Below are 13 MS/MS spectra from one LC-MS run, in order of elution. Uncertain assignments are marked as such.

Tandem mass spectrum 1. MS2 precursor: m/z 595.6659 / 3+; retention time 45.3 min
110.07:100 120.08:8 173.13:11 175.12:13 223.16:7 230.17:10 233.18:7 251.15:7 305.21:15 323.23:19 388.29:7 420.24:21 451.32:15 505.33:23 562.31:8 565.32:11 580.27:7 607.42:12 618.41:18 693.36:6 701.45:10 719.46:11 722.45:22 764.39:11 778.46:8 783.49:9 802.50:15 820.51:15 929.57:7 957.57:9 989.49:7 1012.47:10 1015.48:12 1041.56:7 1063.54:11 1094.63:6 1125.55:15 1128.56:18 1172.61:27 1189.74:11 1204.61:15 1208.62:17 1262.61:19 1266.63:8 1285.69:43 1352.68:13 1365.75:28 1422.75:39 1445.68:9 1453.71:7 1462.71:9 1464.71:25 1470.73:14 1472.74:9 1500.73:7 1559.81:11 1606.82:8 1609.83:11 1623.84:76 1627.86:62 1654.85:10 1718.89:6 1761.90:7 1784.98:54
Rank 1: [TMTpro]-N[Deamidated]C[Carbamidomethyl]LALADDRK[TMTpro]
Match probability: 85%
Other contenders: something unlisted (confidence 15%)
PTMs: a TMTpro tag on the N-terminus, deamidation on N1, carbamidomethylation on C2 and a TMTpro tag on K10
From protein: Core histone macro-H2A.1 (Macroh2a1, Q02874)
Protein positions: 292-301
Measured neutral mass: 1783.976 Da
Residues whose order the peaks leave open: L5-D7
Peak assignments:
110.07 100 unknown
120.08 8 unknown
173.13 11 unknown
175.12 13 unknown
223.16 7 unknown
230.17 10 unknown
233.18 7 unknown
251.15 7 unknown
305.21 15 whole tag
323.23 19 unknown
388.29 7 unknown
420.24 21 b1
451.32 15 y1
505.33 23 unknown
562.31 8 unknown
565.32 11 unknown
580.27 7 b2
607.42 12 y2
618.41 18 unknown
693.36 6 b3
701.45 10 unknown
719.46 11 unknown
722.45 22 y3
764.39 11 b4
778.46 8 unknown
783.49 9 unknown
802.50 15 unknown
820.51 15 unknown
929.57 7 unknown
957.57 9 unknown
989.49 7 unknown
1012.47 10 unknown
1015.48 12 unknown
1041.56 7 unknown
1063.54 11 b7
1094.63 6 unknown
1125.55 15 unknown
1128.56 18 unknown
1172.61 27 unknown
1189.74 11 unknown
1204.61 15 unknown
1208.62 17 unknown
1262.61 19 unknown
1266.63 8 unknown
1285.69 43 unknown
1352.68 13 unknown
1365.75 28 y9
1422.75 39 unknown
1445.68 9 unknown
1453.71 7 unknown
1462.71 9 unknown
1464.71 25 unknown
1470.73 14 unknown
1472.74 9 unknown
1500.73 7 unknown
1559.81 11 unknown
1606.82 8 unknown
1609.83 11 unknown
1623.84 76 unknown
1627.86 62 unknown
1654.85 10 unknown
1718.89 6 unknown
1761.90 7 unknown
1784.98 54 p

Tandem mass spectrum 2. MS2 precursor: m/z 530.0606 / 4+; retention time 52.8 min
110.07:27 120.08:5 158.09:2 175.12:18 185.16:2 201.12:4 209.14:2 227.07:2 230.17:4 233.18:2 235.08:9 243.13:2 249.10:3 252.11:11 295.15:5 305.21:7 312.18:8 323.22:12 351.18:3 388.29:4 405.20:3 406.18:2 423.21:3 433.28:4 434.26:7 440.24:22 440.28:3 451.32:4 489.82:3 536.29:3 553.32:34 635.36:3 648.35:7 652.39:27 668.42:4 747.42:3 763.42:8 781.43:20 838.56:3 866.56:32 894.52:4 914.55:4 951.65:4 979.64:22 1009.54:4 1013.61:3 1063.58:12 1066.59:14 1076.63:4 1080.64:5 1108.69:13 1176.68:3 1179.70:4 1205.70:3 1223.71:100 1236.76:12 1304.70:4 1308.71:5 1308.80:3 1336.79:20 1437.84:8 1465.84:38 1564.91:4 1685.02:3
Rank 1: [TMTpro]-EK[TMTpro]LEDLEVIQHR
Match probability: 99%
PTMs: a TMTpro tag on the N-terminus and a TMTpro tag on K2
From protein: Spectrin beta chain (Sptbn1, A6JQC5)
Protein positions: 879-890
Measured neutral mass: 2116.213 Da
Residues whose order the peaks leave open: none
Peak assignments:
110.07 27 imm. H
120.08 5 unknown
158.09 2 y1-NH3
175.12 18 y1
185.16 2 unknown
201.12 4 unknown
209.14 2 unknown
227.07 2 unknown
230.17 4 unknown
233.18 2 unknown
235.08 9 unknown
243.13 2 LE internal
249.10 3 unknown
252.11 11 unknown
295.15 5 y2-NH3
305.21 7 whole tag
312.18 8 y2
323.22 12 unknown
351.18 3 unknown
388.29 4 unknown
405.20 3 unknown
406.18 2 unknown
423.21 3 y3-NH3
433.28 4 unknown
434.26 7 b1
440.24 22 y3
440.28 3 unknown
451.32 4 unknown
489.82 3 unknown
536.29 3 y4-NH3
553.32 34 y4
635.36 3 y5-NH3
648.35 7 unknown
652.39 27 y5
668.42 4 unknown
747.42 3 unknown
763.42 8 y6-H2O
781.43 20 y6
838.56 3 a2
866.56 32 b2
894.52 4 y7
914.55 4 unknown
951.65 4 a3
979.64 22 b3
1009.54 4 y8
1013.61 3 unknown
1063.58 12 unknown
1066.59 14 unknown
1076.63 4 unknown
1080.64 5 unknown
1108.69 13 b4
1176.68 3 unknown
1179.70 4 unknown
1205.70 3 b5-H2O
1223.71 100 b5
1236.76 12 unknown
1304.70 4 unknown
1308.71 5 unknown
1308.80 3 a6
1336.79 20 b6
1437.84 8 a7
1465.84 38 b7
1564.91 4 b8
1685.02 3 unknown

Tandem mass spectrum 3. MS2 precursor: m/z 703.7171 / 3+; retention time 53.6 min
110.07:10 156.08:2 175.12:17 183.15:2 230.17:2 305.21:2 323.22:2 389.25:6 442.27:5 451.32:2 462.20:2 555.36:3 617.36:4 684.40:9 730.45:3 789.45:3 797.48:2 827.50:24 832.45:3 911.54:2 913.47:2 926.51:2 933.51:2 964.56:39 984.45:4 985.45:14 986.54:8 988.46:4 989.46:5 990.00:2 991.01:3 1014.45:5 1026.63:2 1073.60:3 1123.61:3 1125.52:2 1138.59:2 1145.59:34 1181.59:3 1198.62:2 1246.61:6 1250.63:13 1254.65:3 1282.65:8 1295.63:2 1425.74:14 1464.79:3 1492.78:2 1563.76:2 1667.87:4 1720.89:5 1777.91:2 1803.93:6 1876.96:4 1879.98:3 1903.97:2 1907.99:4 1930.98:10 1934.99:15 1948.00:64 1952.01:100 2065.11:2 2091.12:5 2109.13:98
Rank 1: [TMTpro]-HLEINPDHPIVETLR with a sodium ion in place of a proton (+21.982 Da); the site is not settled
Match probability: 90%
Measured neutral mass: 2108.129 Da
Peak assignments:
110.07 10 imm. H
156.08 2 unknown
175.12 17 y1
183.15 2 unknown
230.17 2 unknown
305.21 2 whole tag
323.22 2 unknown
389.25 6 y3
442.27 5 b1
451.32 2 unknown
462.20 2 INPD[Cation:Na] internal
555.36 3 b2
617.36 4 y5
684.40 9 b3
730.45 3 y6
789.45 3 unknown
797.48 2 b4
827.50 24 y7
832.45 3 unknown
911.54 2 unknown
913.47 2 unknown
926.51 2 unknown
933.51 2 unknown
964.56 39 y8
984.45 4 unknown
985.45 14 unknown
986.54 8 unknown
988.46 4 unknown
989.46 5 unknown
990.00 2 unknown
991.01 3 unknown
1014.45 5 unknown
1026.63 2 unknown
1073.60 3 unknown
1123.61 3 unknown
1125.52 2 unknown
1138.59 2 unknown
1145.59 34 b7
1181.59 3 y10-NH3
1198.62 2 y10
1246.61 6 unknown
1250.63 13 unknown
1254.65 3 a8
1282.65 8 b8
1295.63 2 y11-NH3
1425.74 14 y12
1464.79 3 a10
1492.78 2 b10
1563.76 2 unknown
1667.87 4 y14
1720.89 5 b12
1777.91 2 unknown
1803.93 6 b13-H2O
1876.96 4 unknown
1879.98 3 unknown
1903.97 2 unknown
1907.99 4 unknown
1930.98 10 unknown
1934.99 15 unknown
1948.00 64 unknown
1952.01 100 unknown
2065.11 2 unknown
2091.12 5 unknown
2109.13 98 p

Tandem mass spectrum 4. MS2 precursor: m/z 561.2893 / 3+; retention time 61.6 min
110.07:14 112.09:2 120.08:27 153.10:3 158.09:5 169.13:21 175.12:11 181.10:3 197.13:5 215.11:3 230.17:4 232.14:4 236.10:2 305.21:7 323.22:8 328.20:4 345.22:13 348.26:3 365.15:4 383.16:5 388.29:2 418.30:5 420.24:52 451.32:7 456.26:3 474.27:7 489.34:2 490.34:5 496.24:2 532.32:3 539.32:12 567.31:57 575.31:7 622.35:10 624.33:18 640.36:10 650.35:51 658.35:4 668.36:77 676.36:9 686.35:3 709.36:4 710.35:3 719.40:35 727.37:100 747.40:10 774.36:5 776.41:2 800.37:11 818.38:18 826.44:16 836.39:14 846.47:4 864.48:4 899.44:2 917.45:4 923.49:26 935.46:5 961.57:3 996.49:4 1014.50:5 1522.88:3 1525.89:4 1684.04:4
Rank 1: no reliable match
Measured neutral mass: 1680.846 Da

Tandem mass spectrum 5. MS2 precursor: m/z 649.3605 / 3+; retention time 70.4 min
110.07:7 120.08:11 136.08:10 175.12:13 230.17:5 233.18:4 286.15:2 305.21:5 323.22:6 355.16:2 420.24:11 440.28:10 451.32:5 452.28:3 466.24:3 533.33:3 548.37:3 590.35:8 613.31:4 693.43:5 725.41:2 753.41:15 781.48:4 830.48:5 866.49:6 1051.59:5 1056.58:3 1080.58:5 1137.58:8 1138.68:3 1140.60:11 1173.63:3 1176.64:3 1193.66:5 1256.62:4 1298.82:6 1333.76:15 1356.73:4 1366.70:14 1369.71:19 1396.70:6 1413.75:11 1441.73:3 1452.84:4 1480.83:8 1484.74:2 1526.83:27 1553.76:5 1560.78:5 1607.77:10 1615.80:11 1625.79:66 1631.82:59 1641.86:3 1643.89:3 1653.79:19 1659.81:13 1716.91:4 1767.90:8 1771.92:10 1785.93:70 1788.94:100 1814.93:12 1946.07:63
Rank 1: unassigned
Measured neutral mass: 1945.060 Da

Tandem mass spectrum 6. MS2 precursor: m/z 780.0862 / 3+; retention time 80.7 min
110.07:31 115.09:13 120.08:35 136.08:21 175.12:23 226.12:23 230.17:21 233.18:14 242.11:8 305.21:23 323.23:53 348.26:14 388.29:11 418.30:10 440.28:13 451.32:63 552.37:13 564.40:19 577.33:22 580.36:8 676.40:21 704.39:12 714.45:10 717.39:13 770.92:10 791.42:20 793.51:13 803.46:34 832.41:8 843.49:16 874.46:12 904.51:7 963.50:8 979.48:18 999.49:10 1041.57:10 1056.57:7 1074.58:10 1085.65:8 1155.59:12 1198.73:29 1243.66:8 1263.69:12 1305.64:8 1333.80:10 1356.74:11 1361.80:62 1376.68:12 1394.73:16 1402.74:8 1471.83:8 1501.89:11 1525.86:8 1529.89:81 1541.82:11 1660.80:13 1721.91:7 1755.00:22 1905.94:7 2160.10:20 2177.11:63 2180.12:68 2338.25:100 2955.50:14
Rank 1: [TMTpro]-SHFEVSGTVGGLRLTSSSGR
Match probability: 25%
Other contenders: [TMTpro]-NTMTDSTILLEDVQK[TMTpro] with a sodium ion in place of a proton (+21.982 Da); the site is not settled (confidence 15%); something unlisted (confidence 60%)
Measured neutral mass: 2337.237 Da
Peak assignments (first sequence):
110.07 31 imm. H
115.09 13 unknown
120.08 35 imm. F
136.08 21 unknown
175.12 23 y1
226.12 23 unknown
230.17 21 unknown
233.18 14 unknown
242.11 8 unknown
305.21 23 whole tag
323.23 53 unknown
348.26 14 unknown
388.29 11 unknown
418.30 10 unknown
440.28 13 unknown
451.32 63 unknown
552.37 13 unknown
564.40 19 unknown
577.33 22 unknown
580.36 8 unknown
676.40 21 unknown
704.39 12 unknown
714.45 10 unknown
717.39 13 unknown
770.92 10 unknown
791.42 20 unknown
793.51 13 unknown
803.46 34 unknown
832.41 8 unknown
843.49 16 unknown
874.46 12 unknown
904.51 7 unknown
963.50 8 unknown
979.48 18 unknown
999.49 10 unknown
1041.57 10 unknown
1056.57 7 unknown
1074.58 10 unknown
1085.65 8 unknown
1155.59 12 unknown
1198.73 29 unknown
1243.66 8 unknown
1263.69 12 unknown
1305.64 8 unknown
1333.80 10 unknown
1356.74 11 unknown
1361.80 62 unknown
1376.68 12 unknown
1394.73 16 unknown
1402.74 8 unknown
1471.83 8 unknown
1501.89 11 unknown
1525.86 8 unknown
1529.89 81 unknown
1541.82 11 unknown
1660.80 13 unknown
1721.91 7 unknown
1755.00 22 unknown
1905.94 7 unknown
2160.10 20 unknown
2177.11 63 unknown
2180.12 68 unknown
2338.25 100 p
2955.50 14 unknown

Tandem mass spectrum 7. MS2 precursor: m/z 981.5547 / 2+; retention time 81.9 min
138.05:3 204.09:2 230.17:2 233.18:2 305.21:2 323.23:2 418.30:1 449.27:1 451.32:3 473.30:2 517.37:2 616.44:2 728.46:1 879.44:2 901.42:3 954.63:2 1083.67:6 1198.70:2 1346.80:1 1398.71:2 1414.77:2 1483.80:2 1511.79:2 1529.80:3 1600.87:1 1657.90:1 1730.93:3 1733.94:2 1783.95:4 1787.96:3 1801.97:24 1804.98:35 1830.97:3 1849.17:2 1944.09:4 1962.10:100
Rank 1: unknown
Measured neutral mass: 1961.095 Da

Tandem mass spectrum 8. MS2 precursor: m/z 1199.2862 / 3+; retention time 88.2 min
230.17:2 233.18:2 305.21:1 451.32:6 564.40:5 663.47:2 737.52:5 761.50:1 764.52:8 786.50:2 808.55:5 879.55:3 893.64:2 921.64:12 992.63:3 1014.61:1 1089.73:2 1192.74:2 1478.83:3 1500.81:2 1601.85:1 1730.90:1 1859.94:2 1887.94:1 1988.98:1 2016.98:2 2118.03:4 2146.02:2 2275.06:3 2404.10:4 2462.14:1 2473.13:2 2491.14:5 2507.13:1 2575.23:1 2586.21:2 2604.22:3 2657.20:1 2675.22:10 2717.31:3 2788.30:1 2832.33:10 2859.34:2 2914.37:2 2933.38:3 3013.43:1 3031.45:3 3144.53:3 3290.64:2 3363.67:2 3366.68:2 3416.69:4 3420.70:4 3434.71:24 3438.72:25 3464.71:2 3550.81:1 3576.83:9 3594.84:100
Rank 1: [TMTpro]-K[TMTpro]AIPAGC[Carbamidomethyl]GDEEEEEEESILDTVLK[TMTpro] and a sodium ion in place of a proton (+21.982 Da), position not fixed by the fragments
Match probability: 90%
From protein: Complexin-2 (Cplx2, P84087)
Protein positions: 99-122
Measured neutral mass: 3594.837 Da
Peak assignments:
230.17 2 unknown
233.18 2 unknown
305.21 1 whole tag
451.32 6 y1
564.40 5 y2
663.47 2 y3
737.52 5 b1
761.50 1 unknown
764.52 8 y4
786.50 2 unknown
808.55 5 b2
879.55 3 y5
893.64 2 a3
921.64 12 b3
992.63 3 y6
1014.61 1 unknown
1089.73 2 b5
1192.74 2 y8
1478.83 3 b9
1500.81 2 unknown
1601.85 1 y11
1730.90 1 y12
1859.94 2 y13
1887.94 1 unknown
1988.98 1 y14
2016.98 2 unknown
2118.03 4 y15
2146.02 2 unknown
2275.06 3 b15
2404.10 4 b16
2462.14 1 unknown
2473.13 2 b17-H2O
2491.14 5 b17
2507.13 1 y19
2575.23 1 unknown
2586.21 2 b18-H2O
2604.22 3 b18
2657.20 1 y21-H2O
2675.22 10 y21
2717.31 3 b19
2788.30 1 y22
2832.33 10 b20
2859.34 2 y23
2914.37 2 unknown
2933.38 3 b21
3013.43 1 unknown
3031.45 3 unknown
3144.53 3 unknown
3290.64 2 unknown
3363.67 2 unknown
3366.68 2 unknown
3416.69 4 unknown
3420.70 4 unknown
3434.71 24 unknown
3438.72 25 unknown
3464.71 2 unknown
3550.81 1 unknown
3576.83 9 unknown
3594.84 100 unknown

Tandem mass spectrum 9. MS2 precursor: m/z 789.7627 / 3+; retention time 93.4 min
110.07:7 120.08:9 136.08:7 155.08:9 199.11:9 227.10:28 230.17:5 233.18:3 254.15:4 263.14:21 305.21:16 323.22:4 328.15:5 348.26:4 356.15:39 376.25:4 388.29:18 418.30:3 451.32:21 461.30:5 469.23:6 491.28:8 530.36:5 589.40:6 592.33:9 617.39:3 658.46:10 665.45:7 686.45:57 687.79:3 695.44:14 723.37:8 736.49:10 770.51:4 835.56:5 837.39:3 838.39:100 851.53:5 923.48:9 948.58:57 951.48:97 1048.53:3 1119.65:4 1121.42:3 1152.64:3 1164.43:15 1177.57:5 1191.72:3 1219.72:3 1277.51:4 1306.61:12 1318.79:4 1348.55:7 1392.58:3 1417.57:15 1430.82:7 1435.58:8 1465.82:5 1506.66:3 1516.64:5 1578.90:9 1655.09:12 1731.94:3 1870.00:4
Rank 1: [TMTpro]-ADTMDLPEELPGVK[TMTpro]PF
Match probability: 99%
PTMs: a TMTpro tag on the N-terminus and a TMTpro tag on K14
From protein: Methylmalonyl-CoA mutase, mitochondrial (Mmut, D3ZKG1)
Protein positions: 159-174
Measured neutral mass: 2366.266 Da
Residues whose order the peaks leave open: G12-V13, P15-F16
Peak assignments:
110.07 7 unknown
120.08 9 imm. F
136.08 7 unknown
155.08 9 PG internal
199.11 9 PE-CO internal
227.10 28 PE internal
230.17 5 unknown
233.18 3 unknown
254.15 4 PGV internal
263.14 21 y2
305.21 16 whole tag
323.22 4 unknown
328.15 5 unknown
348.26 4 a1
356.15 39 PEE internal
376.25 4 b1
388.29 18 unknown
418.30 3 unknown
451.32 21 unknown
461.30 5 unknown
469.23 6 LPEE internal
491.28 8 b2
530.36 5 K[TMTpro]P internal
589.40 6 GVK[TMTpro] internal
592.33 9 b3
617.39 3 unknown
658.46 10 unknown
665.45 7 unknown
686.45 57 PGVK[TMTpro] internal
687.79 3 unknown
695.44 14 y3
723.37 8 b4
736.49 10 unknown
770.51 4 unknown
835.56 5 unknown
837.39 3 unknown
838.39 100 b5
851.53 5 y5
923.48 9 a6
948.58 57 y6
951.48 97 b6
1048.53 3 b7
1119.65 4 unknown
1121.42 3 unknown
1152.64 3 unknown
1164.43 15 unknown
1177.57 5 b8
1191.72 3 unknown
1219.72 3 unknown
1277.51 4 unknown
1306.61 12 b9
1318.79 4 unknown
1348.55 7 unknown
1392.58 3 unknown
1417.57 15 unknown
1430.82 7 unknown
1435.58 8 unknown
1465.82 5 unknown
1506.66 3 unknown
1516.64 5 unknown
1578.90 9 unknown
1655.09 12 unknown
1731.94 3 unknown
1870.00 4 unknown

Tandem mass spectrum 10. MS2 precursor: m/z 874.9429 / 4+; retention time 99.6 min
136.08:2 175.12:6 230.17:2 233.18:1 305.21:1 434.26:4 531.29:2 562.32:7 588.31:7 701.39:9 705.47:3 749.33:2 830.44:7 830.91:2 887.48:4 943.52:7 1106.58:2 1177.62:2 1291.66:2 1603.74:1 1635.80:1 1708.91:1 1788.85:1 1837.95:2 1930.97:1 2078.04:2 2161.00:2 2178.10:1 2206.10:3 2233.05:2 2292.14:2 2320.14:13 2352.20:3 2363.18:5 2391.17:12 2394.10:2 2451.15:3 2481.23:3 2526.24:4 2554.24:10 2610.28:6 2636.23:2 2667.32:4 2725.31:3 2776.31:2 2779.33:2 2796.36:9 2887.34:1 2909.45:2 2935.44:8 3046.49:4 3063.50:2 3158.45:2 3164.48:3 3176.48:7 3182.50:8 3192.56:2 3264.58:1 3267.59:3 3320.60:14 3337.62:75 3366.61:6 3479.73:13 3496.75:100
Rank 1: [TMTpro]-EQPLDEEMK[TMTpro]EAFQNAYLELGGLGER with a sodium ion in place of a proton (+21.982 Da) (unlocalised)
Match probability: 90%
From protein: Sodium/potassium-transporting ATPase subunit alpha-3 (Atp1a3, P06687)
Protein positions: 517-541
Measured neutral mass: 3495.742 Da
Peak assignments:
136.08 2 imm. Y
175.12 6 y1
230.17 2 unknown
233.18 1 unknown
305.21 1 whole tag
434.26 4 b1
531.29 2 y5
562.32 7 b2
588.31 7 y6
701.39 9 y7
705.47 3 unknown
749.33 2 unknown
830.44 7 y8
830.91 2 unknown
887.48 4 b5
943.52 7 y9
1106.58 2 y10
1177.62 2 y11
1291.66 2 y12
1603.74 1 unknown
1635.80 1 unknown
1708.91 1 b9
1788.85 1 y16
1837.95 2 unknown
1930.97 1 b11
2078.04 2 b12
2161.00 2 unknown
2178.10 1 a13
2206.10 3 b13
2233.05 2 unknown
2292.14 2 a14
2320.14 13 b14
2352.20 3 y18
2363.18 5 a15
2391.17 12 b15
2394.10 2 unknown
2451.15 3 unknown
2481.23 3 y19
2526.24 4 a16
2554.24 10 b16
2610.28 6 y20
2636.23 2 unknown
2667.32 4 b17
2725.31 3 y21
2776.31 2 unknown
2779.33 2 b18-NH3
2796.36 9 b18
2887.34 1 unknown
2909.45 2 b19
2935.44 8 y23
3046.49 4 y24-NH3
3063.50 2 y24
3158.45 2 unknown
3164.48 3 unknown
3176.48 7 unknown
3182.50 8 unknown
3192.56 2 unknown
3264.58 1 unknown
3267.59 3 unknown
3320.60 14 unknown
3337.62 75 unknown
3366.61 6 unknown
3479.73 13 unknown
3496.75 100 p

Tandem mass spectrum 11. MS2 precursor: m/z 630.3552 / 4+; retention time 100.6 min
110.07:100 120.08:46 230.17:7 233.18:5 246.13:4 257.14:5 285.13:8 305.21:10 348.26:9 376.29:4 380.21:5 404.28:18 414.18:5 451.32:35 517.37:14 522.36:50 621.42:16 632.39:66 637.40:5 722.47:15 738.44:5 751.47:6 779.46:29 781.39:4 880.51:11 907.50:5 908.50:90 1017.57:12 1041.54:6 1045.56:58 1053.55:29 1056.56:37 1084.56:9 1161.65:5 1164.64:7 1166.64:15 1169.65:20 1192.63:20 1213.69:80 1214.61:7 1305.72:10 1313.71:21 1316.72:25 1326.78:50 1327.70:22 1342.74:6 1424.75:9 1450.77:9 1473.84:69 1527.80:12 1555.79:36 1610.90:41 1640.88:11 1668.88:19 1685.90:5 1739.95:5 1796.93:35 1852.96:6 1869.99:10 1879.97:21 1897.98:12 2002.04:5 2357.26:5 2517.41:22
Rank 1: unknown
Measured neutral mass: 2517.392 Da

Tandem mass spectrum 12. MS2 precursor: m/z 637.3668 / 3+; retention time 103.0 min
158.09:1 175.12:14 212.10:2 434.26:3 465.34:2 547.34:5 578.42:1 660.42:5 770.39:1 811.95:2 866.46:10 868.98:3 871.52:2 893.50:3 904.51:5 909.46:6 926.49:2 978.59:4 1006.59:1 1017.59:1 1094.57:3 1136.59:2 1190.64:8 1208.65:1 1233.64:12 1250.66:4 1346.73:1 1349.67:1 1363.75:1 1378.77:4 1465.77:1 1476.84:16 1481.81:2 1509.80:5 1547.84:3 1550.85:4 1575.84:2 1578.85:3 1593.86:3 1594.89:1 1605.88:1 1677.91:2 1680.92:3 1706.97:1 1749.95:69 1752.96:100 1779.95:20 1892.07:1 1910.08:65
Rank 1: no peptide assigned
Measured neutral mass: 1909.079 Da

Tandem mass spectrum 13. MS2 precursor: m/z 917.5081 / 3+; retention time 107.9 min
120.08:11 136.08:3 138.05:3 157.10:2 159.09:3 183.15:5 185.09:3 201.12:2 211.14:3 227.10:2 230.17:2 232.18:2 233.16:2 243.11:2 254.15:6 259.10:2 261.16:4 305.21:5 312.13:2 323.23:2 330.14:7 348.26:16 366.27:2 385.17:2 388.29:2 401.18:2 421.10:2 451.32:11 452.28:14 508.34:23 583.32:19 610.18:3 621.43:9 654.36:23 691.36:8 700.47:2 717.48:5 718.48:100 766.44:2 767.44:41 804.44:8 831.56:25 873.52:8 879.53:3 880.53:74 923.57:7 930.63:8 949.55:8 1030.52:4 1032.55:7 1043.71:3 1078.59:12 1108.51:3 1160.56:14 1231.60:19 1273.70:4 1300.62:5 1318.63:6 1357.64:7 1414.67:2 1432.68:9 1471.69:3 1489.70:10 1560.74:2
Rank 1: [TMTpro]-FMALIC[Trioxidation]EASGGGAFLVLPLGK[TMTpro]
Match probability: 90%
PTMs: a TMTpro tag on the N-terminus, trioxidation on C6 and a TMTpro tag on K21
From protein: Coronin-1A (Coro1a, Q91ZN1)
Protein positions: 46-66
Measured neutral mass: 2749.502 Da
Residues whose order the peaks leave open: C6-E7
Peak assignments:
120.08 11 imm. F
136.08 3 unknown
138.05 3 unknown
157.10 2 unknown
159.09 3 unknown
183.15 5 LP-CO internal
185.09 3 unknown
201.12 2 unknown
211.14 3 LP internal
227.10 2 unknown
230.17 2 unknown
232.18 2 unknown
233.16 2 FL-CO internal
243.11 2 GGGA internal
254.15 6 unknown
259.10 2 SGGG internal
261.16 4 FL internal
305.21 5 whole tag
312.13 2 unknown
323.23 2 unknown
330.14 7 unknown
348.26 16 unknown
366.27 2 unknown
385.17 2 unknown
388.29 2 unknown
401.18 2 unknown
421.10 2 unknown
451.32 11 y1
452.28 14 b1
508.34 23 y2
583.32 19 b2
610.18 3 unknown
621.43 9 y3
654.36 23 b3
691.36 8 unknown
700.47 2 y4-H2O
717.48 5 unknown
718.48 100 y4
766.44 2 unknown
767.44 41 b4
804.44 8 unknown
831.56 25 y5
873.52 8 unknown
879.53 3 unknown
880.53 74 b5
923.57 7 unknown
930.63 8 y6
949.55 8 unknown
1030.52 4 unknown
1032.55 7 unknown
1043.71 3 y7
1078.59 12 unknown
1108.51 3 unknown
1160.56 14 b7
1231.60 19 b8
1273.70 4 unknown
1300.62 5 b9-H2O
1318.63 6 b9
1357.64 7 b10-H2O
1414.67 2 b11-H2O
1432.68 9 b11
1471.69 3 b12-H2O
1489.70 10 b12
1560.74 2 b13

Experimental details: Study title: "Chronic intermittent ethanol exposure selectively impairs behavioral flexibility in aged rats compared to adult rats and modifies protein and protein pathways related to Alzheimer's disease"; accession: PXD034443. This sample is of Rattus norvegicus origin. Proteolysis was carried out with trypsin. Tandem mass spectra were obtained on Q Exactive HF.